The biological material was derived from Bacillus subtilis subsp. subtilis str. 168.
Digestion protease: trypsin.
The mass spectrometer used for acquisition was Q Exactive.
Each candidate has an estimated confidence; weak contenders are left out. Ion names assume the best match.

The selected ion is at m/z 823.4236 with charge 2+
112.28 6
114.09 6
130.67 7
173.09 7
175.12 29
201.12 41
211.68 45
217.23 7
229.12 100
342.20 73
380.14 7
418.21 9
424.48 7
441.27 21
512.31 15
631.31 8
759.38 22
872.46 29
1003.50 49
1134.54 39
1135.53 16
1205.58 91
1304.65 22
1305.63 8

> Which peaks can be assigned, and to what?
{"175.12": "y_1", "201.12": "a_2", "229.12": "b_2", "342.20": "b_3", "418.21": "y_3", "441.27": "b_4", "512.31": "b_5", "759.38": "y_6", "872.46": "y_7", "1003.50": "y_8", "1134.54": "y_9", "1205.58": "y_10", "1304.65": "y_11"}

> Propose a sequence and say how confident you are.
{"DLLVAMMIQNVQDR": "confident"}